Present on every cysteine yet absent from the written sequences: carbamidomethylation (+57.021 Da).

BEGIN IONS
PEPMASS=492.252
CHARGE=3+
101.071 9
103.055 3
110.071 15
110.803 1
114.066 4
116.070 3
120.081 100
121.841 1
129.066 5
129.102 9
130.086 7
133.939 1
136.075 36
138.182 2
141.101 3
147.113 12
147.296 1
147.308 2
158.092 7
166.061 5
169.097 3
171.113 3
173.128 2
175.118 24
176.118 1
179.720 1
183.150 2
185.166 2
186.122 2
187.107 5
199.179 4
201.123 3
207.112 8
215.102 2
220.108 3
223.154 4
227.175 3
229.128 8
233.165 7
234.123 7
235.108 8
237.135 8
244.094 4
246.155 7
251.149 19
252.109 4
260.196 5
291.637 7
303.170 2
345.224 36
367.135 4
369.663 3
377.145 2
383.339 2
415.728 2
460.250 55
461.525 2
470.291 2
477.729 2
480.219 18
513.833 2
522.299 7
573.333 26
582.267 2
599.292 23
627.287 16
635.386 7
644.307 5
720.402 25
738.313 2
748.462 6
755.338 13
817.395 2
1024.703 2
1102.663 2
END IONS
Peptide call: LHNDFQFLDVAR, probability 99%
Formula: C67H99N19O19
Theoretical neutral mass: 1473.7365 Da
Intensity explained: 67%
Bond coverage: 9 of 11
Precursor neutral mass: 1473.734 Da
Order not fixed by the main ion series: L1-H2, N3-D4
Peak labels: 101.071: Q immonium, 110.071: H immonium, 120.081: F immonium, 158.092: y1-NH3, 171.113: internal VA, 175.118: y1, 187.107: internal DV-CO, 215.102: internal DV, 223.154: a2, 229.128: y2-NH3, 246.155: y2, 251.149: b2, 252.109: internal HN, 345.224: y3, 367.135: internal HND, 369.663: b6-NH3²⁺, 377.145: internal NDF, 415.728: y7-H2O²⁺, 460.250: y4, 480.219: b4, 573.333: y5, 599.292: a5, 627.287: b5, 720.402: y6, 738.313: b6-NH3, 755.338: b6

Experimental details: Protease: trypsin. Mass spectrometer: Q Exactive. These are deconvoluted peaks, so an ion of higher charge, the precursor included, can appear at its 1+ m/z.